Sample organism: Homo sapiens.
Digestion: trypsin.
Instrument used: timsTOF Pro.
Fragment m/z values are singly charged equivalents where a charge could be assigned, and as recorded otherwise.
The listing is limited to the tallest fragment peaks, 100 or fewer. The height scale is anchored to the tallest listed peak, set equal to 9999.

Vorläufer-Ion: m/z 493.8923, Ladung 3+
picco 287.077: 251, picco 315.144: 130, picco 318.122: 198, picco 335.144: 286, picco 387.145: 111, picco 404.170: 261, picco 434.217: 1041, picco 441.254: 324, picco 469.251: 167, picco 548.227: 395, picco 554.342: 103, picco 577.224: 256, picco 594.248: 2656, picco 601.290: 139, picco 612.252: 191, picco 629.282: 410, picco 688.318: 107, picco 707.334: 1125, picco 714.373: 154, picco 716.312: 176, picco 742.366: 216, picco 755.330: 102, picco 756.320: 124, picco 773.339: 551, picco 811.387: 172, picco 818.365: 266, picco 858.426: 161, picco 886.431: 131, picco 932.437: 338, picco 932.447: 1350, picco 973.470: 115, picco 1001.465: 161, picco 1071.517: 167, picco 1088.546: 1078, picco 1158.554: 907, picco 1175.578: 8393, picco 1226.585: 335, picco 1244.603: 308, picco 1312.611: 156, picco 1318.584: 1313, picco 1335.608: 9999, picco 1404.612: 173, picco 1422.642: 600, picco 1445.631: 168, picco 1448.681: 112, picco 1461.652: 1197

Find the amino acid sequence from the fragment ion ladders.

The neutral mass of the precursor (m/z 493.8923, 3+) is 1478.655 Da.

The y-ion series, read from the C-terminus, with a start of 19.018 (water plus a proton):
y2 335.144: +316.126 = possibly C(+57.02) + R (order not shown)
y3 434.217: +99.073 = V
y4 594.248: +160.031 = C(+57.02)
y5 707.334: +113.086 = L/I
y7 932.447: +225.113 = possibly P + Q (order not shown)
y8 1088.546: +156.099 = R
y9 1175.578: +87.032 = S
y10 1335.608: +160.030 = C(+57.02)
y11 1422.642: +87.034 = S
From the last y ion up to MH+: 57.02 = G

b ions in order from the N-terminus, measured from a proton (1.007):
b? 548.227: +547.220 = an open gap
b? 773.339: +225.112 = possibly P + Q (order not shown)
b? 886.431: +113.092 = L/I

The steps fix GSC(cam)SR{225.112}LC(cam)V{316.126}, where a mass stands for residues that they leave open. L = Leu or Ile.

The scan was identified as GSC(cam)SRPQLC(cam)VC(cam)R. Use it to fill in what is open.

PQ weighs 225.111, for the gap of 225.112.
C(cam)R weighs 316.132, for the gap of 316.126.
Calculated mass 1478.654 Da; observed 1478.655 Da.

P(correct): 0.99
Peak annotations: 1335.61 y10, 1175.58 y9, 594.25 y4, 932.45 y7, 1318.58 y10-NH3, 707.33 y5, 1088.55 y8, 434.22 y3, 1158.55 y9-NH3, 1422.64 y11, 773.34 b7, 548.23 b5, 335.14 y2, 818.37 y6-NH3, 404.17 C(cam)SR internal, 577.22 y4-NH3, 287.08 b3-H2O, 318.12 y2-NH3, 1404.61 y11-H2O, 469.25 SRPQ internal, 1071.52 y8-NH3, 858.43 a8, 886.43 b8, 756.32 b7-NH3, 755.33 b7-H2O